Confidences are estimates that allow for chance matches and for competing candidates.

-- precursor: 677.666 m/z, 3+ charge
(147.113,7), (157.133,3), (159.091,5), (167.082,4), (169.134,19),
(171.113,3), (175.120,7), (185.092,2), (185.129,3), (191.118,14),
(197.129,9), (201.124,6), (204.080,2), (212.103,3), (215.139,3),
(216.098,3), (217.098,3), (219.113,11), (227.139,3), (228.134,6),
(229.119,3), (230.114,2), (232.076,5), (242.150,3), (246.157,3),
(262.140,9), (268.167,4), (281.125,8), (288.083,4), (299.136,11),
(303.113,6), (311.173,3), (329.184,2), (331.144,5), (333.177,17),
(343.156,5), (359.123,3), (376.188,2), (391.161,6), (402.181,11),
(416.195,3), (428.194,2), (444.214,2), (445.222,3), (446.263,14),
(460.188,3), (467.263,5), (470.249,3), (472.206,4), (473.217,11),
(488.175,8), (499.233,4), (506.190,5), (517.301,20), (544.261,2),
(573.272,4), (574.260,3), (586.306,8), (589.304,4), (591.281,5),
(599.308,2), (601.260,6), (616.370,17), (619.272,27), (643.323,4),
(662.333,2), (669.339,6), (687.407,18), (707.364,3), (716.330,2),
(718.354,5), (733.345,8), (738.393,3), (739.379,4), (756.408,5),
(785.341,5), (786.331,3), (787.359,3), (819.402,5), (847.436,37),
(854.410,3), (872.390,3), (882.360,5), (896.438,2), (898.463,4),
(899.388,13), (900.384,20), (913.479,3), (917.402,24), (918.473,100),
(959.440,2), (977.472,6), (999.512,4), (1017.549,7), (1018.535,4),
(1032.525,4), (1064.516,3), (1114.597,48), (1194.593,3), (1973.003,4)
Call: FAGDDLPSNPVAC[+57.0215]AVAIADK, almost certain, 99%
Modifications: carbamidomethylation on C13; Monoisotopic mass: 2029.9779 Da; Matched intensity: 74%; Bond coverage: 16 of 19; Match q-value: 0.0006; Protein: Glycine--tRNA ligase beta subunit (glyS, A0ABD0BSS2)
Assigned peaks:
| m/z | ion |
|---|---|
| 918.473 | y9 |
| 1114.597 | y11 |
| 847.436 | y8 |
| 619.272 | b6 |
| 917.402 | b9 |
| 517.301 | y5 |
| 900.384 | b9-NH3 |
| 169.134 | internal PV-CO |
| 687.407 | y7 |
| 616.370 | y6 |
| 333.177 | y3 |
| 191.118 | a2 |
| 446.263 | y4 |
| 899.388 | b9-H2O |
| 299.136 | internal PSN |
| 219.113 | b2 |
| 402.181 | internal VAC[+57.0215]A |
| 197.129 | internal PV |
| 262.140 | y2 |
| 281.125 | internal PSN-H2O |
| 488.175 | b5-H2O |
| 1017.549 | y10 |
| 147.113 | y1 |
| 601.260 | b6-H2O |
| 391.161 | b4 |
| 201.124 | internal DL-CO |
| 303.113 | internal AC[+57.0215]A |
| 232.076 | internal AC[+57.0215] |
| 591.281 | a6 |
| 506.190 | b5 |
| 785.341 | b8-H2O |
| 331.144 | internal VAC[+57.0215] |
| 288.083 | internal GDD |
| 268.167 | internal PVA |
| 499.233 | internal PVAC[+57.0215]A |
| 167.082 | internal PS-H2O |
| 229.119 | internal DL |
| 157.133 | internal AI-CO |
| 212.103 | internal NP |
| 242.150 | internal AVA |
| 359.123 | internal AGDD |
| 185.129 | internal AI |
| 311.173 | internal NPV |
| 171.113 | internal VA |
| 716.330 | b7 |
| 185.092 | internal PS |
| 204.080 | internal AC[+57.0215]-CO |
| 428.194 | internal PVAC[+57.0215] |

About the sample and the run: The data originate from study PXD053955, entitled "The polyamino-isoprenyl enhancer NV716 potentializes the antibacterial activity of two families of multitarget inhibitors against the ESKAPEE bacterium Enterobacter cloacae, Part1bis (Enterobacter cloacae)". Material from Enterobacter cloacae was analysed. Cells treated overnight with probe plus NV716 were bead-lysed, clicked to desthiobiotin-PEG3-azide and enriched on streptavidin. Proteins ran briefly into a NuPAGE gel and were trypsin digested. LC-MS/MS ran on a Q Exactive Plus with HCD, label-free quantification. Sample details: strain: ATCC 23355; material: cell lysate; extract: streptavidin enrichment of click-labelled proteins. Peptides were generated by digestion with trypsin. The spectra were recorded on Q Exactive Plus. Charge deconvolution was applied to those fragments whose charge was readable.